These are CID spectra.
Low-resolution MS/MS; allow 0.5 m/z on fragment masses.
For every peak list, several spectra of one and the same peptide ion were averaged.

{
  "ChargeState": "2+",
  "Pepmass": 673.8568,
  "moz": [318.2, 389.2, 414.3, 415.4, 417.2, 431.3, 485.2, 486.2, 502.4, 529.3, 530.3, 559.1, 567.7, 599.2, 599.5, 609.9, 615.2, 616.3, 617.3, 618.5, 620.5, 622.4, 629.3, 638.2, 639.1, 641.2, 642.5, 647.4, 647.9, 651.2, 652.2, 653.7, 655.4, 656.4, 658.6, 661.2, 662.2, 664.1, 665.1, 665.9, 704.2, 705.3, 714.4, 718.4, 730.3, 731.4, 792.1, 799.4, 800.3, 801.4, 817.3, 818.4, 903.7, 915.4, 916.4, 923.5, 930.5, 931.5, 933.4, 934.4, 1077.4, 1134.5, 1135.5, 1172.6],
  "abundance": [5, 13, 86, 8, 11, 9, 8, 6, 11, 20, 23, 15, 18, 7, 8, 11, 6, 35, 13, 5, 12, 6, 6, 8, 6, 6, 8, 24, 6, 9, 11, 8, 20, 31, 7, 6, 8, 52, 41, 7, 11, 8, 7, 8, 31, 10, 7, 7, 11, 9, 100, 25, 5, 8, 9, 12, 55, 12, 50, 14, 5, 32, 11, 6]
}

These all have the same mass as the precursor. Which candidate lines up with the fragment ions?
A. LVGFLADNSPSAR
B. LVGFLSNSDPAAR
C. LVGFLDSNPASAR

Select B (LVGFLSNSDPAAR).

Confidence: almost certain
Matched peaks: 414.3 y4 | 529.3 y5 | 616.3 y6 | 730.3 y7 | 817.3 y8 | 930.5 y9 | 1077.4 y10 | 1134.5 y11 | 567.7 y11²⁺ | 417.2 b4 | 530.3 b5 | 731.4 b7 | 818.4 b8 | 933.4 b9 | 1172.6 b12 | 799.4 y8-H2O | 714.4 b7-NH3 | 915.4 b9-H2O | 916.4 b9-NH3 | 389.2 a4 | 800.3 y8-NH3 or b8-H2O | 415.4 y4 M+1 | 931.5 y9 M+1 | 934.4 b9 M+1 | 1135.5 y11 M+1